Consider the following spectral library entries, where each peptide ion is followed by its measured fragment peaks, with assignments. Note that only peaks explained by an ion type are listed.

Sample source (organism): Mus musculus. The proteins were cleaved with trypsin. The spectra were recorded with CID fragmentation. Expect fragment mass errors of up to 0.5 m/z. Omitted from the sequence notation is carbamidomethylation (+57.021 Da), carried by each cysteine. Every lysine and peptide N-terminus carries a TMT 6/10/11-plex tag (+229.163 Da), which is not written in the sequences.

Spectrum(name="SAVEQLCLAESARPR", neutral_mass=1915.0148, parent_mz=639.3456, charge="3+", peak_list=[(633.23,100,"p-H2O^3"),(822.85,48,"b13^2"),(744.27,25,"b5"),(616.20,22,"b4"),(857.33,18,"b6"),(786.26,17,"y7"),(487.33,17,"b3"),(650.76,16,"y11^2"),(272.10,13,"y2"),(800.34,7,"y14^2"),(1330.52,6,"b10"),(488.22,5,"b3 M+1")])
Assignment confidence: near certain

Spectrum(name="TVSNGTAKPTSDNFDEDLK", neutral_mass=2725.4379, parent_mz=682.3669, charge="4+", peak_list=[(609.38,100,"b8^2"),(376.21,88,"y1"),(655.92,43,"y9^2"),(489.21,31,"y2"),(670.38,29,"b5-H2O"),(604.33,21,"y3"),(708.42,21,"b10^2"),(647.51,18,"y9-H2O^2"),(1119.59,16,"b17^2"),(646.68,14,"y13^3"),(377.19,11,"y1 M+1"),(490.10,9,"y2 M+1"),(939.91,8,"b14^2"),(605.18,8,"y3 M+1"),(848.41,5,"y5"),(671.54,5,"b5-H2O M+1"),(752.05,5,"b11^2"),(809.49,4,"b12^2"),(631.17,4,"b4")])
Assignment confidence: near certain

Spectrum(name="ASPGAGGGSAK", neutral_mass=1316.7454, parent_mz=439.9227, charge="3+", peak_list=[(433.94,100,"p-H2O^3"),(462.74,21,"b10-H2O^2"),(471.73,18,"b10^2"),(376.18,17,"y1"),(392.89,9,"b8^2"),(447.21,8,"y2"),(377.19,3,"y1 M+1"),(534.27,3,"y3"),(364.16,3,"b7^2"),(353.31,2,"y6^2"),(448.25,2,"y2 M+1")])
Assignment confidence: very likely

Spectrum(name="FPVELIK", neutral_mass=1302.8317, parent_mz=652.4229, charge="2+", peak_list=[(927.41,100,"y6"),(377.17,52,"b1"),(643.56,24,"p-H2O^2"),(349.21,19,"a1"),(376.21,19,"y1"),(602.24,13,"y3"),(489.29,8,"y2"),(702.18,8,"b4"),(731.49,8,"y4"),(815.38,8,"b5"),(573.25,5,"b3")])
Assignment confidence: very likely